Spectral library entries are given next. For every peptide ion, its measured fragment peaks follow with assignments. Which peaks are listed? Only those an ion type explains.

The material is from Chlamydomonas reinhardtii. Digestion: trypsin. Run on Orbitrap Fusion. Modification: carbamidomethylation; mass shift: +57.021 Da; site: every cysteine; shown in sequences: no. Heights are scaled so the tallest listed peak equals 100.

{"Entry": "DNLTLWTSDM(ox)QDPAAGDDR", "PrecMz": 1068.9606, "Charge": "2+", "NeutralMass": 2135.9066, "data": [[175.12,10.6,"y1+"],[230.08,26.4,"b2+"],[290.14,26.0,"y2+"],[343.16,9.0,"b3+"],[426.20,36.4,"b4-H2O+"],[444.21,11.5,"b4+"],[462.19,9.0,"y4+"],[539.28,8.3,"b5-H2O+"],[701.32,100.0,"y7+"],[743.37,7.6,"b6+"],[816.35,9.0,"y8+"],[1027.45,6.3,"y10-CH4SO+"],[1091.44,6.8,"y10+"],[1394.55,28.9,"y13+"],[1516.64,16.1,"b13-NH3+"],[1580.61,11.1,"y14+"]]}
Certainty: confident

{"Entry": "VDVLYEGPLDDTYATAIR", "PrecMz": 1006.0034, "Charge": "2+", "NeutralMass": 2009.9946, "data": [[175.12,8.7,"y1+"],[185.16,4.1,"int VL-CO"],[187.11,4.5,"a2+"],[213.16,3.7,"int VL"],[215.10,21.1,"b2+"],[249.16,9.2,"int LY-CO"],[277.15,12.3,"int LY"],[286.17,3.8,"a3+"],[293.11,13.3,"int YE"],[314.17,55.1,"b3+"],[326.17,3.2,"int PLD"],[328.19,18.0,"int DVL"],[350.13,3.9,"int YEG"],[359.24,8.4,"y3+"],[376.22,4.7,"int VLY"],[399.26,3.6,"a4+"],[406.20,4.4,"int LYE"],[427.25,11.7,"b4+"],[460.29,4.6,"y4+"],[491.25,10.7,"int DVLY"],[531.33,9.8,"y5+"],[646.83,4.1,"y12++"],[694.39,3.7,"y6+"],[795.44,29.3,"y7+"],[910.47,16.5,"y8+"],[1025.49,13.7,"y9+"],[1235.63,55.4,"y11+"],[1274.64,3.7,"y12-H2O+"],[1292.64,100.0,"y12+"],[1403.68,12.5,"y13-H2O+"],[1421.69,59.5,"y13+"],[1584.76,43.0,"y14+"]]}
Certainty: confident